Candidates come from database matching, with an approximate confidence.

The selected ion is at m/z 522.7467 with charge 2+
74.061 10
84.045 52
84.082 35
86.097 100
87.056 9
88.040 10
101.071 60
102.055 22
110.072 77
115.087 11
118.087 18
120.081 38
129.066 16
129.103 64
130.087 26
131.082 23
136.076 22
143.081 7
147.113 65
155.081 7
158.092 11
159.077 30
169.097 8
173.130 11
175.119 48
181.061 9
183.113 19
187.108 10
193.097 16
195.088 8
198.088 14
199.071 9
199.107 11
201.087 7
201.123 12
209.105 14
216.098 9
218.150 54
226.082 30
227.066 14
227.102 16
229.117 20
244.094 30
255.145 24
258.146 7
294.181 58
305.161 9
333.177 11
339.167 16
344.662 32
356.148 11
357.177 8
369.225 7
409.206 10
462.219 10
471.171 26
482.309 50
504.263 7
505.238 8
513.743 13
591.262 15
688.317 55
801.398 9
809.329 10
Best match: QDLPEEDAK
ID confidence: secure
Elemental formula: C43H69N11O19; Calculated monoisotopic mass: 1043.4771 Da; Error: +1.7 ppm; Matched intensity: 54%; Backbone bonds with an ion: 7 of 8; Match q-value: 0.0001; Precursor neutral mass: 1043.479 Da; Order not shown by the fragments: Q1-D2
Assigned peaks: 86.097: immonium L/I; 147.113: y1; 129.103: y1-18; 101.071: a1; 688.317: y6; 218.150: y2; 84.045: immonium E-18; 84.082: immonium K-17; 344.662: y6^2; 244.094: b2; 226.082: b2-18; 130.087: y1-17; 471.171: PEED internal; 102.055: immonium E; 339.167: b3-18; 591.262: y5; 227.066: b2-17; 513.743: p-18^2; 201.123: y2-17; 333.177: y3; 356.148: PEE internal; 462.219: y4; 88.040: immonium D; 809.329: b7-18; 216.098: a2; 801.398: y7; 357.177: b3

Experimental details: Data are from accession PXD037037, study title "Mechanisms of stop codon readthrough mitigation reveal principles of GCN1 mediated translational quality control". Species in the dataset: Caenorhabditis elegans and Homo sapiens. For digestion, trypsin was used. The measurements used Q Exactive HF as the mass spectrometer and HCD for fragmentation.